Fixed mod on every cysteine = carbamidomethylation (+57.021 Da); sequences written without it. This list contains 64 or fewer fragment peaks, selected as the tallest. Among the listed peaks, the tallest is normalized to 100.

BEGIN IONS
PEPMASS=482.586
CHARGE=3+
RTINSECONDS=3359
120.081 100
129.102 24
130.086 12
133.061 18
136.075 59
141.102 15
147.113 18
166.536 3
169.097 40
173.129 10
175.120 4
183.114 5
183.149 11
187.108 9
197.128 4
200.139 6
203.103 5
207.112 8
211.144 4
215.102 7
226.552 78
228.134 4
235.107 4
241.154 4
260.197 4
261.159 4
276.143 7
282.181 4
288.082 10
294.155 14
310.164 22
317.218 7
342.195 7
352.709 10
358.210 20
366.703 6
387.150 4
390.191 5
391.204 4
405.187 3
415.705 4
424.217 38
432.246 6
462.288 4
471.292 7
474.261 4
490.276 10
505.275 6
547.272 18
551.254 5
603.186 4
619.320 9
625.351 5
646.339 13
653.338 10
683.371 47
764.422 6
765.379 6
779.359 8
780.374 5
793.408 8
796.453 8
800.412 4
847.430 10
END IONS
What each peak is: 120.081 imm. F; 129.102 a2; 130.086 y1-NH3; 136.075 imm. Y; 147.113 y1; 260.197 y2; 276.143 b3-H2O; 288.082 int(DDG); 294.155 b3; 317.218 y3; 387.150 int(VDDG); 391.204 b4; 432.246 y4; 490.276 b5; 547.272 y5; 646.339 y6; 653.338 b6; 793.408 y7; 800.412 b7
ID: GVHPVYFVDDGIK
Chance of being right: 99%
Modified residues: none | Theoretical neutral mass: 1444.7351 Da | Matched intensity: 40% | Bond coverage: 10 of 12 | Source protein: Carbohydrate ABC transporter permease (CBS1_09110, A0AAE5XDI3) | Residues: 469-481 | Protein's organism: Fervidobacterium changbaicum | Peptide ends: one end was not made by the enzyme

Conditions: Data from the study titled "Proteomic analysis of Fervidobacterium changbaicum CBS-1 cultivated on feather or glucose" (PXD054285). Sample: Fervidobacterium changbaicum. Protease used: trypsin. For these measurements the instrument was Orbitrap Exploris 480.